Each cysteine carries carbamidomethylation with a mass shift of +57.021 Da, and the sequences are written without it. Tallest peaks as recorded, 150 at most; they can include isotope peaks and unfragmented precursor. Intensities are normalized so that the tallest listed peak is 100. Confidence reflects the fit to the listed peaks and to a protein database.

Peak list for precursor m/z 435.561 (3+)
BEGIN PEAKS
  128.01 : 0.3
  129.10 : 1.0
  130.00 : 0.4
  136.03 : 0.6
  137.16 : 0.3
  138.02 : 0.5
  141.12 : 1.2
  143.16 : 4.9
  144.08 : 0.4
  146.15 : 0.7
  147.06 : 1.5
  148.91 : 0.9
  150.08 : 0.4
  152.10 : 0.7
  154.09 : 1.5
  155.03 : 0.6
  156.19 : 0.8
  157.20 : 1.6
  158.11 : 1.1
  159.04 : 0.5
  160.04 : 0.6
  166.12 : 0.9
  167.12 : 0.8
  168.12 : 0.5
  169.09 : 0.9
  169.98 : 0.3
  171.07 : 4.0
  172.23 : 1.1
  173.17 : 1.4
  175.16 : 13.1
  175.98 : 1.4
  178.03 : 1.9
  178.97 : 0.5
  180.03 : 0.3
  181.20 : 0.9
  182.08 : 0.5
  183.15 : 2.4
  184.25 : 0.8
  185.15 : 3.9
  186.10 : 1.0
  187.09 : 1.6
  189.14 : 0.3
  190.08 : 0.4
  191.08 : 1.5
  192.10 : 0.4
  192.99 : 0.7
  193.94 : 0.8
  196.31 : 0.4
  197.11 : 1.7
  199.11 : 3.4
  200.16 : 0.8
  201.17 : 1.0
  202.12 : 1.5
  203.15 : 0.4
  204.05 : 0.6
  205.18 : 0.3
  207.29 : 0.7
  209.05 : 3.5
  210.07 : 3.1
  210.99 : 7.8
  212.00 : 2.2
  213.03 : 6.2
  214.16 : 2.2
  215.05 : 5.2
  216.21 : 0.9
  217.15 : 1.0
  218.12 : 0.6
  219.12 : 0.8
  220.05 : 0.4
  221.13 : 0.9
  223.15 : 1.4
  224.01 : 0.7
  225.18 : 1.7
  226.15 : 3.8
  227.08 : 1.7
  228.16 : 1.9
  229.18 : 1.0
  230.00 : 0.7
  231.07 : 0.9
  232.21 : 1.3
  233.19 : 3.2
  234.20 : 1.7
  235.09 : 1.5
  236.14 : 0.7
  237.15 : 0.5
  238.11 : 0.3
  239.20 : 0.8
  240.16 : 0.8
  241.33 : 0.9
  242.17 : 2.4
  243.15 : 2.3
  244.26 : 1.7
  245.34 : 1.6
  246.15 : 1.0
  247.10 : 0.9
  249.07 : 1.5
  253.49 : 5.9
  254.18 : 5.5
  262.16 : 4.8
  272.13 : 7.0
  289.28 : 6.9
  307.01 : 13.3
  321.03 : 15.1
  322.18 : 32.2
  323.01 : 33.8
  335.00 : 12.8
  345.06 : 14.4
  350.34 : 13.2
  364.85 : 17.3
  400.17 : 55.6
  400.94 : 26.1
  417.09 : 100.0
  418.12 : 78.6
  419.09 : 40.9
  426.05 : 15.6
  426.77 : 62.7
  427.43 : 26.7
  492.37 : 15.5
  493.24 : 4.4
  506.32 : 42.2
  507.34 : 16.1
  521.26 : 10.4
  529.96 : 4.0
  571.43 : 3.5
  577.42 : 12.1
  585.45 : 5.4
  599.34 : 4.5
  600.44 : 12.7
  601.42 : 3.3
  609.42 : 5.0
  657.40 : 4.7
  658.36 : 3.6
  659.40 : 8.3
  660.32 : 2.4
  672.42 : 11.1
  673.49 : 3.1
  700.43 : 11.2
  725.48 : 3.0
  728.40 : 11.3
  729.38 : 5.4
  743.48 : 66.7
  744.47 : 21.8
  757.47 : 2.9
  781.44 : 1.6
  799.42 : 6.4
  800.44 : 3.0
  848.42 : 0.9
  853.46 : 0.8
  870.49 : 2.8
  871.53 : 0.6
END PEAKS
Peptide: RNVS(+27.99)GDAAALFR
Chance of being right: 60%
Not ruled out: (+27.99)-RNVSGDAAALFR (25%)
The doubt is over which residue is modified.
From protein: SWI/SNF complex subunit SWI3 (SWI3, P32591)
Residues: 369-380
Taxon: Saccharomyces cerevisiae
Measured neutral mass: 1303.661 Da
Marked peaks for the first candidate: 175.16 [y1]; 322.18 [y2]; 506.32 [y4]; 577.42 [y5]; 657.40 [b6]; 728.40 [b7]; 364.85 [b7(2+)]; 799.42 [b8]; 400.17 [b8(2+)]; 870.49 [b9]; 492.37 [b10(2+)]; 426.77 [b9-H2O(2+)]; 507.34 [y4 M+1]; 729.38 [b7 M+1]; 800.44 [b8 M+1]; 871.53 [b9 M+1]

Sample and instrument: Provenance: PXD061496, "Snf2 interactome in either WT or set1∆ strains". The biological material was derived from Saccharomyces cerevisiae. Recorded for this sample: material: Snf2-GFP affinity purification; extract: GFP nanobody pull-down, in-gel trypsin digest. The peptides result from digestion with trypsin. Run on Orbitrap Fusion. Fragment tolerance: 0.5 m/z.